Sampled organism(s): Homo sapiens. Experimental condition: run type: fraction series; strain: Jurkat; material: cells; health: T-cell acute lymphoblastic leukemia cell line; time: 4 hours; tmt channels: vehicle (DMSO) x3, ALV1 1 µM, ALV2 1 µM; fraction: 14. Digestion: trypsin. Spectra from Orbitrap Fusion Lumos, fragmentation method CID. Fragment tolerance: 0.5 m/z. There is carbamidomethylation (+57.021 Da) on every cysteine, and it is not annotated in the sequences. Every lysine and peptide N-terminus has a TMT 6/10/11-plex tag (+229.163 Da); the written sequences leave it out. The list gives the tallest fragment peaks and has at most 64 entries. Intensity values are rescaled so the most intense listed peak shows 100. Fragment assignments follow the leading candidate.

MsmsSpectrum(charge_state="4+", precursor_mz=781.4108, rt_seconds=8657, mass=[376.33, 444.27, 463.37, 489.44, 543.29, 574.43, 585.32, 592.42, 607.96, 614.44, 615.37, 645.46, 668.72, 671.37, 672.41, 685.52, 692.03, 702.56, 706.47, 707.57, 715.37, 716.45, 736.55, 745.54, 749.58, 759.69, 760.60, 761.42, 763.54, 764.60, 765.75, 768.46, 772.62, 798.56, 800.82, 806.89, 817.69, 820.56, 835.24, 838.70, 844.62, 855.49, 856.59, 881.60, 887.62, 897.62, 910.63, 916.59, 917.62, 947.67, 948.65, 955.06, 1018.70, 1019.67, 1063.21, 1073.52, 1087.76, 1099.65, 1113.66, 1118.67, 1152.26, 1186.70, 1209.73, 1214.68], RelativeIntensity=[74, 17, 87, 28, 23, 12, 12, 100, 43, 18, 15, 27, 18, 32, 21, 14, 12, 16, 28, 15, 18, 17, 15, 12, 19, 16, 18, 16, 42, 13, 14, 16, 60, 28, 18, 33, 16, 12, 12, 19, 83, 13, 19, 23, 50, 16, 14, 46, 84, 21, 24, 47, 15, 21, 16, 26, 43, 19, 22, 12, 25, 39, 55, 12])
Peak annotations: y1 +K 376.33, y2 +S 463.37, y3 +E 592.42, y5 +DI 820.56, y9(2+) 645.46, y15(2+) 955.06, y17(2+) +DT 1063.21, b5 685.52, b6 +I 798.56, b7 +V 897.62, b10 +TDT 1214.68, b12(2+) +PA 692.03, b16(2+) 917.62, b19(2+) +PGW 1087.76, b20(2+) +E 1152.26, b21(2+) +D 1209.73, y3-H2O 574.43, b9 or y18(2+) 1113.66
Peptide matches:
#1 VQNGGIVTDTPASNHLPGWEDIESK (confidence 99%)
Mods: only the fixed ones | Elemental formula: C131[13C]8H218N34[15N]2O45 | Precursor error: +1.8 ppm | Backbone bonds with an ion: 13 of 24 | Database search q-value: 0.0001 | Source protein: Thiamine transporter 1 (SLC19A2, O60779) | Organism: Homo sapiens | Neutral mass: 3121.614 Da